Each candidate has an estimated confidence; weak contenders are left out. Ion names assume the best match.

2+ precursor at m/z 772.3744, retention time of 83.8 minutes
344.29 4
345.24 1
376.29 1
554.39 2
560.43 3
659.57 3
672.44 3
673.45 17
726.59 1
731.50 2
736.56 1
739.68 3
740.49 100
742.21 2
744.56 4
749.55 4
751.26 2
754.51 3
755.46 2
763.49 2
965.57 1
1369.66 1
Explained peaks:
b10 1369.66
p-H2O^2+ 763.49
Best hit: [+229.1629]-DM[+15.9949]STWVFGAER
Confidence: 90%
Monoisotopic mass: 1542.7340 Da
Precursor mass error: +0.2 ppm
Intensity explained: 2%
Bonds covered: 1 of 10
Stretches of unproven order: D1-E10

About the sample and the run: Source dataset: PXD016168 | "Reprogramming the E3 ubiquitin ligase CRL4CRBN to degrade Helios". Source species: Homo sapiens. Sample details: run type: fraction series; strain: Jurkat; material: cells; health: T-cell acute lymphoblastic leukemia cell line; time: 4 hours; tmt channels: vehicle (DMSO) x3, ALV1 1 µM, ALV2 1 µM; fraction: 17. Peptides were produced with trypsin as the protease. For these measurements the instrument was Orbitrap Fusion Lumos and fragmentation was done by CID. Fragments were measured at unit resolution, so match them within 0.5 m/z.